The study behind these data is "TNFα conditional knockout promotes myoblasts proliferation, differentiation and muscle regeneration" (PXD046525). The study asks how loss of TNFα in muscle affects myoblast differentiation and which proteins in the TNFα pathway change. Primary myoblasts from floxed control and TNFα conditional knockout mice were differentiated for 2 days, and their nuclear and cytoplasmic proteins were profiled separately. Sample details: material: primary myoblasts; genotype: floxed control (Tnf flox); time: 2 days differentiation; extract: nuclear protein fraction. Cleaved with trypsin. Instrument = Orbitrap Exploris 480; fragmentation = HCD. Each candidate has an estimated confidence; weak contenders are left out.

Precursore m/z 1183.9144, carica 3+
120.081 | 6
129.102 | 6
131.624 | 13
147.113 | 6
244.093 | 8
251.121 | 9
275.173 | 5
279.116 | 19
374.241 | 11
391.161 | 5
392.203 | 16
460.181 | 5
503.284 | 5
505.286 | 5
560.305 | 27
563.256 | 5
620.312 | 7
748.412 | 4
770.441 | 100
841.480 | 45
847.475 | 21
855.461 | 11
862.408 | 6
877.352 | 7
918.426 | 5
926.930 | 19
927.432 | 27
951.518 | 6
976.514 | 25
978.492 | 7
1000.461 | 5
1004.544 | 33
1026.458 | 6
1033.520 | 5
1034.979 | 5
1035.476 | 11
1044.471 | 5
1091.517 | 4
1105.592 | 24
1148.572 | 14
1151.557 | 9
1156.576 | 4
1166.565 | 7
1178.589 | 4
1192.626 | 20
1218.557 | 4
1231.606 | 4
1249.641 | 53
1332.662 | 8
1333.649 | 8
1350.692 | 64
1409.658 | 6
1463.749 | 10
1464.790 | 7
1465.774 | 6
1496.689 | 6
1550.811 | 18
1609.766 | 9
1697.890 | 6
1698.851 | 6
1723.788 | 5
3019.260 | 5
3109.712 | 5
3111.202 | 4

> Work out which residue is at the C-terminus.
Lysine (K)

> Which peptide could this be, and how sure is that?
MFILDKVEGDTC(+57.02)SLNEFSITGSTYAPIGEVQK - 99%

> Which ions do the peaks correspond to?
* 120.081 = immonium F
* 129.102 = y1-H2O
* 147.113 = y1
* 244.093 = NE internal
* 251.121 = a2
* 275.173 = y2
* 279.116 = b2
* 374.241 = y3
* 391.161 = NEF internal
* 392.203 = b3
* 503.284 = y4
* 505.286 = b4
* 560.305 = y5
* 620.312 = b5
* 748.412 = b6
* 770.441 = y7
* 841.480 = y8
* 847.475 = b7
* 862.408 = b15²⁺
* 918.426 = b16-NH3²⁺
* 926.930 = b16²⁺
* 927.432 = b16²⁺+i
* 976.514 = b8
* 1000.461 = b17²⁺
* 1004.544 = y9
* 1034.979 = b18-H2O²⁺
* 1035.476 = b18-NH3²⁺
* 1091.517 = b19-H2O²⁺
* 1105.592 = y10
* 1148.572 = b10
* 1192.626 = y11
* 1231.606 = b11-H2O
* 1249.641 = y12
* 1333.649 = y13-NH3
* 1350.692 = y13
* 1409.658 = b12
* 1496.689 = b13
* 1550.811 = y15
* 1609.766 = b14
* 1697.890 = y16
* 1723.788 = b15